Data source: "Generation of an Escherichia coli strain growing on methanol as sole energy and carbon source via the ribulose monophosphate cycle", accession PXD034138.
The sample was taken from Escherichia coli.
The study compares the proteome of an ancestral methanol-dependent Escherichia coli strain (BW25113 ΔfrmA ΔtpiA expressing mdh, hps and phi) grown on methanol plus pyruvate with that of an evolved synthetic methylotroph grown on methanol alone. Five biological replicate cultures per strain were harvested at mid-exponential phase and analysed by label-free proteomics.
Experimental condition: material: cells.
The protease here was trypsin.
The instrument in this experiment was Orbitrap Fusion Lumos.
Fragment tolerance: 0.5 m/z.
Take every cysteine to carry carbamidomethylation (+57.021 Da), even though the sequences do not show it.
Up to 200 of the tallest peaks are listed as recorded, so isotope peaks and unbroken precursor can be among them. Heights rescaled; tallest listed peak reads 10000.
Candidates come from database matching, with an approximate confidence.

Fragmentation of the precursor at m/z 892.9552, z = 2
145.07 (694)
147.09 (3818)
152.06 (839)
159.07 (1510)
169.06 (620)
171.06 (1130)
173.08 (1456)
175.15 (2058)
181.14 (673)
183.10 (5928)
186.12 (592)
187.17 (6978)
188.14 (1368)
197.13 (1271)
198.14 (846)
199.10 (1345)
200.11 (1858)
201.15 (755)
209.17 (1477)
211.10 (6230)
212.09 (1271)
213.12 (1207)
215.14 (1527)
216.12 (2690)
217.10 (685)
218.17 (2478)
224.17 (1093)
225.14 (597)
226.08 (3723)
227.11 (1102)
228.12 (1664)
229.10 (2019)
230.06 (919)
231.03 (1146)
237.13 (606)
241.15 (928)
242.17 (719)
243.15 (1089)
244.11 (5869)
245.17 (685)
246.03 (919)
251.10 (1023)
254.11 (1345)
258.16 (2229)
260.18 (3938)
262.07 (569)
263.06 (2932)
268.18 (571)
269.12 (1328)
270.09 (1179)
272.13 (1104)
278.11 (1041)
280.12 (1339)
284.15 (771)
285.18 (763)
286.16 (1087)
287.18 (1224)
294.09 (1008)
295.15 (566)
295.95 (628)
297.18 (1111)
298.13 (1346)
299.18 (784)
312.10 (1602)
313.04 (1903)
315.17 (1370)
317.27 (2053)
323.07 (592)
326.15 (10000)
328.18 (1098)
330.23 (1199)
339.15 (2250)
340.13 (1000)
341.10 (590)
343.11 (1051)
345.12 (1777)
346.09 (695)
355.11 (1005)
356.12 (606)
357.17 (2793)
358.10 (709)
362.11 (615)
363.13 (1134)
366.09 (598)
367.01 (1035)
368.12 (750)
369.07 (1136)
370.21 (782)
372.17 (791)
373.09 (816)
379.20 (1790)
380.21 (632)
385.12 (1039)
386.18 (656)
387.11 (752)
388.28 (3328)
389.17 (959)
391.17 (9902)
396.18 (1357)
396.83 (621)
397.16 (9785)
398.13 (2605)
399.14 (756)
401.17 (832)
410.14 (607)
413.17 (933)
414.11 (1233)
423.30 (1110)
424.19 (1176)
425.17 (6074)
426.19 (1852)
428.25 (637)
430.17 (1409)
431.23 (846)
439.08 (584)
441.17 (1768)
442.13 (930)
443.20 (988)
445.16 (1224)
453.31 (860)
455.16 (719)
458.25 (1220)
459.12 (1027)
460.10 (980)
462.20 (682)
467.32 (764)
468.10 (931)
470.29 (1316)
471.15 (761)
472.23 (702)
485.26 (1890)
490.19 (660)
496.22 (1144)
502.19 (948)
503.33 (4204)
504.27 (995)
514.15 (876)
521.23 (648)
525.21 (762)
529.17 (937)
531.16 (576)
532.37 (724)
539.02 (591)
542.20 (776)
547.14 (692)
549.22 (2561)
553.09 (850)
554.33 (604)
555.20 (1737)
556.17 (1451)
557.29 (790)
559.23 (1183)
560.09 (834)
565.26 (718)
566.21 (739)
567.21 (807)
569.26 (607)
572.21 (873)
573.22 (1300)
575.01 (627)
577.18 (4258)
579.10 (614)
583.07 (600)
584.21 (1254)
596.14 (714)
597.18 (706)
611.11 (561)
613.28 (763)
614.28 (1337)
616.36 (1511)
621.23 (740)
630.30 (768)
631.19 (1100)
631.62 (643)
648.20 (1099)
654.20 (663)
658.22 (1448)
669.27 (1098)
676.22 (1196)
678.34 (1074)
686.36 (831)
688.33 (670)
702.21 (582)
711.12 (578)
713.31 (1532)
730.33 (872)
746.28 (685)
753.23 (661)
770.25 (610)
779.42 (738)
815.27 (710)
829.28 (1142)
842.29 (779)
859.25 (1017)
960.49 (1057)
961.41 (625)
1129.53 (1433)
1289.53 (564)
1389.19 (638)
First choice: (pyro)-QVDVATNNTENLDKLK
Confidence in the match: very high, 99%
Elemental formula: C75H125N21O29 | Calculated mass: 1783.8952 Da | Error: +0.4 ppm | Cleavages seen: 10 of 15 | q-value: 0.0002 | Protein match: Phosphonates-binding periplasmic protein (phnD, P16682) | Position in protein: 194-209 | Species: Escherichia coli | Order taken from the database: Q1-V2, T6-N8, T9-N11
Identified fragments: y1 147.09; a2 183.10; b2 211.10; y2-NH3 243.15; y2 260.18; a3 298.13; b3 326.15; y3 388.28; y3 M+1 389.17; a4 397.16; b4 425.17; b4 M+1 426.19; y4-H2O 485.26; b5 496.22; y4 503.33; y4 M+1 504.27; a6 569.26; y5 616.36; y6 or y13^2 730.33; y8 960.49; y8 M+1 961.41